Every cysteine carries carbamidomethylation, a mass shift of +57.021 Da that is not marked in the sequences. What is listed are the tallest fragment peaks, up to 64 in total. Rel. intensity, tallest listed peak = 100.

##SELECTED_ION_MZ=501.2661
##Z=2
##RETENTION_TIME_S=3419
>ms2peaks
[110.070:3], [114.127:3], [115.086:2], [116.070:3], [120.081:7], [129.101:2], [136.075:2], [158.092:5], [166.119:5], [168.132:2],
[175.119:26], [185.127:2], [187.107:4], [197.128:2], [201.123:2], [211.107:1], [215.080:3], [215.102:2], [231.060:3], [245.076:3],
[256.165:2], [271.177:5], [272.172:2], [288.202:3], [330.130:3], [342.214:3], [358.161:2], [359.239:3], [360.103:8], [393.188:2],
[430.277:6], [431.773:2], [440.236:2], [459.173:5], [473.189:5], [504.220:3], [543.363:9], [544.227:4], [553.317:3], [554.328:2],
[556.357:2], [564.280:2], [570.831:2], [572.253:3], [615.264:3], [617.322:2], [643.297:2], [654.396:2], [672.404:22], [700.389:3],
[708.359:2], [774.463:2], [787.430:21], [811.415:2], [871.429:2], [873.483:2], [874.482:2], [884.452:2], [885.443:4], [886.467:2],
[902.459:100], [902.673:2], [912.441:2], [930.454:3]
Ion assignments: 175.12 (y1 +R); 288.20 (y2 +L); 359.24 (y3 +A); 430.28 (y4 +A); 543.36 (y5 +L); 672.40 (y6 +E); 787.43 (y7 +D); 902.46 (y8 +D); 215.10 (b2 +[Dimethyl]-AD); 330.13 (b3 +D); 459.17 (b4 +E); 572.25 (b5 +L); 643.30 (b6 +A); 158.09 (y1-NH3); 271.18 (y2-NH3); 342.21 (y3-NH3); 654.40 (y6-H2O); 884.45 (y8-H2O); 187.11 (a2); 185.13 (internal LA); 231.06 (internal DD); 245.08 (internal DE); 256.17 (internal LAA); 358.16 (internal DEL); 360.10 (internal DDE); 473.19 (internal DDEL)
Candidate sequences:
1. [Dimethyl]-ADDELAALR, fairly confident
Modified residues: dimethylation on the N-terminus; Molecular formula: C42H72N12O16; Calculated monoisotopic mass: 1000.5189 Da; Error: -1.3 ppm; Share of listed intensity explained: 73%; Bonds covered: 8 of 8; Protein match: Nestin (Nes, Q6P5H2); Protein positions: 56-64; Measured neutral mass: 1000.518 Da; Residues the ladder does not order: none

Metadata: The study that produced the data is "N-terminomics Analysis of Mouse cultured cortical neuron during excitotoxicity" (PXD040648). organism=Mus musculus. Recorded for this sample: strain: C57BL/6; material: primary cortical neurons (embryonic, 7 days in vitro); medium: neurobasal medium with B27; extract: N-terminal peptide enrichment (TAILS); fraction: fraction 1. Protease used: trypsin. The spectra come from LTQ Orbitrap, and fragmentation was by HCD.